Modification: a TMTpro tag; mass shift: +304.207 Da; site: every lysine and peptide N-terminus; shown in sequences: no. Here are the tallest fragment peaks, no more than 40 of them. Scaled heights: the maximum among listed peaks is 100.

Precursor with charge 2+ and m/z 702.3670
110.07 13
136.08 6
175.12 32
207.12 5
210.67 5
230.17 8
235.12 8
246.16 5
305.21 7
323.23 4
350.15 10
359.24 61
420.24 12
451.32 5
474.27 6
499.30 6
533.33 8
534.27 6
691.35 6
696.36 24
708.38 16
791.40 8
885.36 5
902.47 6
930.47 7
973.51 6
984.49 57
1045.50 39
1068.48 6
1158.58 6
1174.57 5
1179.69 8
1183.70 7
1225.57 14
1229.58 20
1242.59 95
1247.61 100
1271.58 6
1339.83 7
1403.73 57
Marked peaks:
- H immonium, 110.07
- y1, 175.12
- PH-CO internal, 207.12
- PH internal, 235.12
- y2, 246.16
- whole tag, 305.21
- PHD internal, 350.15
- y3, 359.24
- b1, 420.24
- y4, 474.27
- b2, 533.33
- PHDLA internal, 534.27
- y6-NH3, 691.35
- b3, 696.36
- y6, 708.38
- a5, 902.47
- b5, 930.47
- y8, 984.49
- b6, 1045.50
- b7, 1158.58
- precursor, 1403.73
Proposed peptide: DLM(+31.99)PHDLAR [0.90]
Modifications: dioxidation on M3
Molecular formula: C53[13C]7H99N15[15N]2O19S
Calculated mass: 1402.7199 Da
Explained intensity: 55%
Backbone bonds with an ion: 7 of 8
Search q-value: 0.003
Protein match: Trifunctional enzyme subunit beta, mitochondrial (HADHB, P55084)
Location: 73-81
Taxon: Homo sapiens
Neutral mass: 1402.719 Da

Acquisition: The sample is from Homo sapiens. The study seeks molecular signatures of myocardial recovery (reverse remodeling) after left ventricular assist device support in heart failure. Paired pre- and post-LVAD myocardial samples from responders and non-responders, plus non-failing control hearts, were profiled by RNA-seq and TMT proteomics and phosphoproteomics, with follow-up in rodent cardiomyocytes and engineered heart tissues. Heart tissue reduced/alkylated (TCEP, chloroacetamide), SP3 Lys-C/trypsin digestion, TiO2 then Fe-NTA phosphopeptide enrichment, TMTpro labelling, high-pH reversed-phase fractionation into 12 fractions, nanoLC C18 on Q Exactive HF-X, DDA top15 HCD. Peptides were produced with trypsin as the protease. The instrument was Q Exactive HF-X. Fragments with a clear isotope pattern were recalculated as singly charged ions.